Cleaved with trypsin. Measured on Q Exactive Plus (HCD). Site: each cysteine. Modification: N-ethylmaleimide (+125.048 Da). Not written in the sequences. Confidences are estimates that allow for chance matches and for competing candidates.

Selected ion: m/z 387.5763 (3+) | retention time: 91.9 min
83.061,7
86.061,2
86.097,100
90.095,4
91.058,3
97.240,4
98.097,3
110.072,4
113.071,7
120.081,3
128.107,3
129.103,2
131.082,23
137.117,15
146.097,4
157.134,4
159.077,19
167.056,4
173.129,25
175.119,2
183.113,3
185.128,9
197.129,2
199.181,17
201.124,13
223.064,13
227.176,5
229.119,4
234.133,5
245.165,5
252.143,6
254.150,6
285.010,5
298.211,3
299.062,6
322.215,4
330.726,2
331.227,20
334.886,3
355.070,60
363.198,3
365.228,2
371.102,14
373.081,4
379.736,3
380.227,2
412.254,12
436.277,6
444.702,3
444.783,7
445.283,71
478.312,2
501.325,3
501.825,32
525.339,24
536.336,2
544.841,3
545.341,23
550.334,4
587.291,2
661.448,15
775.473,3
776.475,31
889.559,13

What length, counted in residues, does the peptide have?
The peptide is 10 residues long.

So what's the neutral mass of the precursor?
1159.707 Da. Working: subtract the proton mass 1.00728 from the m/z, then multiply by 3.

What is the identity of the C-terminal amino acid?
Arginine, i.e. R.

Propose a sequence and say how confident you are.
ASILDK(+8.01)LNIR(+10.01)
Reliability: high, 99%
Runners-up: none found

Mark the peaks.
* 86.10 = L/I immonium
* 131.08 = a2
* 159.08 = b2
* 173.13 = internal-SI-28
* 183.11 = internal-SI-18
* 185.13 = y1
* 199.18 = internal-IL-28
* 201.12 = internal-SI
* 227.18 = internal-IL
* 229.12 = internal-LD
* 252.14 = internal-DK(+8.01)
* 254.15 = b3-18
* 298.21 = y2
* 331.23 = y5^2+
* 334.89 = y8^3+
* 365.23 = internal-LDK(+8.01)
* 379.74 = y6-18^2+
* 380.23 = y6-17^2+
* 412.25 = y3
* 436.28 = y7-18^2+
* 445.28 = y7^2+
* 478.31 = internal-ILDK(+8.01)
* 501.83 = y8^2+
* 525.34 = y4
* 536.34 = y9-18^2+
* 545.34 = y9^2+
* 661.45 = y5
* 776.48 = y6
* 889.56 = y7